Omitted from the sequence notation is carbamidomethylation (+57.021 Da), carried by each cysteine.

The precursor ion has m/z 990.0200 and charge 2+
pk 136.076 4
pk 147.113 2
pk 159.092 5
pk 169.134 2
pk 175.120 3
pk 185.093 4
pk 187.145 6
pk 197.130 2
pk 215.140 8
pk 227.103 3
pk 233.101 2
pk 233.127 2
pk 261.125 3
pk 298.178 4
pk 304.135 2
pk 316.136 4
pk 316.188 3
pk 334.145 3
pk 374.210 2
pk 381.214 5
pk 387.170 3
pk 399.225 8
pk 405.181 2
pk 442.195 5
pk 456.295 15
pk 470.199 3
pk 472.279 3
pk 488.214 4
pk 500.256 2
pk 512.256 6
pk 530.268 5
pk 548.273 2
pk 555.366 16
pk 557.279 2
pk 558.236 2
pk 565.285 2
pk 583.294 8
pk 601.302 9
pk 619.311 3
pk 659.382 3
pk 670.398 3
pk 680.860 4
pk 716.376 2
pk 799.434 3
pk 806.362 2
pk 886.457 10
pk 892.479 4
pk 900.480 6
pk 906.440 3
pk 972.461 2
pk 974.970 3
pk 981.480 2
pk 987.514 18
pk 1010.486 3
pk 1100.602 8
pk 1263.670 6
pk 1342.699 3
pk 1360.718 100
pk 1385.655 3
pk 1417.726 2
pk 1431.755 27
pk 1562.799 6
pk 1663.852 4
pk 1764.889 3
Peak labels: 136.076 (immonium Y) | 175.120 (y1) | 187.145 (a2) | 197.130 (b2-H2O) | 215.140 (b2) | 233.127 (internal PY-CO) | 261.125 (internal PY) | 298.178 (b3-H2O) | 304.135 (internal TMA) | 316.136 (internal TTM-H2O) | 316.188 (b3) | 334.145 (internal TTM) | 374.210 (internal PYL) | 399.225 (b4-H2O) | 405.181 (internal TTMA) | 456.295 (y4) | 530.268 (b5-H2O) | 548.273 (b5) | 555.366 (y5) | 601.302 (b6-H2O) | 619.311 (b6) | 670.398 (y6) | 680.860 (y12^2) | 716.376 (b7) | 799.434 (y7) | 900.480 (y8) | 987.514 (y9) | 1100.602 (y10) | 1263.670 (y11) | 1342.699 (y12-H2O) | 1360.718 (y12) | 1431.755 (y13) | 1562.799 (y14) | 1663.852 (y15) | 1764.889 (y16)
Peptide call: TLTTMAPYLSTEDVPLAR - very high
Formula: C87H143N21O29S
Calculated monoisotopic mass: 1978.0081 Da
Backbone bonds with an ion: 14 of 17
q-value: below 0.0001
Organism: Homo sapiens
Measured neutral mass: 1978.025 Da
Stretches of unproven order: T1-L2, P15-A17

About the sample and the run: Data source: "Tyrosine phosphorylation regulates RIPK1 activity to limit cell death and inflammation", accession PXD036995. The sample under study is from Homo sapiens. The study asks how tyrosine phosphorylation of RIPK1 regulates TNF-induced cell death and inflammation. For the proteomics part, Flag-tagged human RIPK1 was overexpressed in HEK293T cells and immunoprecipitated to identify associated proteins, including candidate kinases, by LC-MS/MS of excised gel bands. Conditions of this sample: strain: HEK293T; material: cells; genotype: overexpression of Flag-tagged human RIPK1; treatment: anti-Flag pull-down of Flag-RIPK1; extract: anti-Flag immunoprecipitate, in-gel tryptic digest. The enzyme used for digestion was trypsin. Fragmentation by HCD; spectra measured on Orbitrap Fusion.